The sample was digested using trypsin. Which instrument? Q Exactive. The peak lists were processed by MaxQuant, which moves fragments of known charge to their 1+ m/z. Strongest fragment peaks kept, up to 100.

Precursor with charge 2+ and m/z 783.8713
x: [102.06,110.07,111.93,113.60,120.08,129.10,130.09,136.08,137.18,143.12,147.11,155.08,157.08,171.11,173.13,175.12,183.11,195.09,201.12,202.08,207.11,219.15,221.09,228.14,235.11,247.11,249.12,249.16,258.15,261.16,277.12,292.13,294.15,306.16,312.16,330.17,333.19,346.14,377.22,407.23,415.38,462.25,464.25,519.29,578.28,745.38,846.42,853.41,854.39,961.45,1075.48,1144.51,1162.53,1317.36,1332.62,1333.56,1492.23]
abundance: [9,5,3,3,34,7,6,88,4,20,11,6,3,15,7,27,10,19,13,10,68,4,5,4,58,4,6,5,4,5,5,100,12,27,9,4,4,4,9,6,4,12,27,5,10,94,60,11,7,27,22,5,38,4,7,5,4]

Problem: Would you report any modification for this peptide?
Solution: Nope.

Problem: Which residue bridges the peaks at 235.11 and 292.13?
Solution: The gap equals 57.02 and corresponds to glycine (G), which has a residue mass of 57.02.

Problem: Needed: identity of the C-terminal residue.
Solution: Arginine, symbol R.

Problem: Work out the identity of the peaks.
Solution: 175.12 (y1 +R), 306.16 (y2 +M), 462.25 (y4 +GV), 745.38 (y6 +PW), 846.42 (y7 +T), 961.45 (y8 +D), 1075.48 (y9 +N), 1332.62 (y12 +GLS), 235.11 (b2 +AY), 292.13 (b3 +G), 1162.53 (b11), 1144.51 (b11-H2O), 207.11 (a2), 143.12 (int. GL-CO), 171.11 (int. GL), 173.13 (int. LS-CO), 183.11 (int. LS-H2O), 201.12 (int. LS), 202.08 (int. SN), 221.09 (int. YG), 258.15 (int. GLS), 136.08 (immonium Y)

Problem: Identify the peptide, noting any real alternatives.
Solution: AYGLSNDTPWGVMR [0.99]

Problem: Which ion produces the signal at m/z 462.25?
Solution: Identity of m/z 462.25: y4 - the last 4 residues (GVMR), charge 1+.

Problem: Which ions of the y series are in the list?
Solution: y1, y2, y4, y6, y7, y8, y9 and y12.